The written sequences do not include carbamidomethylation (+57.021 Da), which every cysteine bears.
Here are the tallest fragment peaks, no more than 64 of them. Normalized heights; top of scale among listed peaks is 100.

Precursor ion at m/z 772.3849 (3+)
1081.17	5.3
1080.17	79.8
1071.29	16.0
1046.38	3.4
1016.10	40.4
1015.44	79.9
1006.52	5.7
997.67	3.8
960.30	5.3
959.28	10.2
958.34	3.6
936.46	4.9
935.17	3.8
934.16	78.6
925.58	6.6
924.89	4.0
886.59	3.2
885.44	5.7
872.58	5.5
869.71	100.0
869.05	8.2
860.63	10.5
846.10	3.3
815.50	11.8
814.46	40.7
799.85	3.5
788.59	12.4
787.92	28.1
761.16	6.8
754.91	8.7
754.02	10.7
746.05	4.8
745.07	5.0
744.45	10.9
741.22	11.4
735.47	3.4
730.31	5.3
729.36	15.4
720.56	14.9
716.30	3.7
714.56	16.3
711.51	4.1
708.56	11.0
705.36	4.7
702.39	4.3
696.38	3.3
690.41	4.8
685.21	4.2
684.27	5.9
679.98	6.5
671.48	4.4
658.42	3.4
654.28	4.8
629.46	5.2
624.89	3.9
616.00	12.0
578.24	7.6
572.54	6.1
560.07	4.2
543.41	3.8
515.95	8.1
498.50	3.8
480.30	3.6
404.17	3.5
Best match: GVEYEYSEQSLADKSDLLLR
ID confidence: secure, 99%
Monoisotopic mass: 2314.1329 Da
Cleavages seen: 12 of 19
Measured neutral mass: 2314.133 Da
Peak assignments: y9 2+ = 515.95, b5 = 578.24, y11 2+ = 616.00, y5 = 629.46, y12 2+ = 679.98, y6 = 716.30, y18 3+ = 720.56, b6 = 741.22, y13 2+ = 744.45, y14 2+ = 787.92, y15-H2O 2+ = 860.63, y15 2+ = 869.71, y16 2+ = 934.16, y8 = 959.28, y8 isotope = 960.30, y17 2+ = 1015.44, b19 2+ or y18-H2O 2+ = 1071.29, y18 2+ = 1080.17

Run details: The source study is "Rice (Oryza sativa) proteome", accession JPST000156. The specimen is from Oryza sativa. Recorded for this sample: material: undifferentiated cultured cells; extract: tryptic digest. The digesting enzyme was trypsin. Run on LTQ Orbitrap. Low-resolution MS/MS; allow 0.5 m/z on fragment masses.